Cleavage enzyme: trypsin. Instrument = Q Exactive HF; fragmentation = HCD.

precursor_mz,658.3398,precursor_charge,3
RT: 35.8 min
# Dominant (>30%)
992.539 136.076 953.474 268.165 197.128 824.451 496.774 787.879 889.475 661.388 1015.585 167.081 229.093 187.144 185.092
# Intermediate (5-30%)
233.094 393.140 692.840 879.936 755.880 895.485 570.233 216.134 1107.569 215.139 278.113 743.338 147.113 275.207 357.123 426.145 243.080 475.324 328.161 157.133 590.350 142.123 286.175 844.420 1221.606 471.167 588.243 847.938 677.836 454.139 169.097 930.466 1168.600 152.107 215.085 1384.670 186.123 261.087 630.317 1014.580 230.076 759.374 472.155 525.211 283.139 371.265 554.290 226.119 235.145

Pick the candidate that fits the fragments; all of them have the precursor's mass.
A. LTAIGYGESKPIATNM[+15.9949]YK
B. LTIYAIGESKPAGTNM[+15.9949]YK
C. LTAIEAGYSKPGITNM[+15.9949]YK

A fits best.

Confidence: 99%
Peaks accounted for: 136.076 immonium Y; 147.113 y_1; 187.144 a_2; 197.128 b_2-18; 215.139 b_2; 268.165 b_3-18; 278.113 internal GYG; 286.175 b_3; 677.836 y_12^2; 743.338 y_6; 755.880 y_14-64^2; 759.374 y_13^2; 787.879 y_14^2; 844.420 y_15^2; 847.938 y_16-64^2; 879.936 y_16^2; 889.475 y_8-64; 930.466 y_17^2; 953.474 y_8; 1168.600 y_10
Looks chimeric with: EMNNVYNDPAYADTVKK, 3+, precursor 657.97. Ions: 275.207 y_2; 475.324 y_4; 588.243 b_5; 590.350 y_5; 661.388 y_6; 824.451 y_7; 895.485 y_8; 992.539 y_9; 1107.569 y_10; 1221.606 y_11; 1384.670 y_12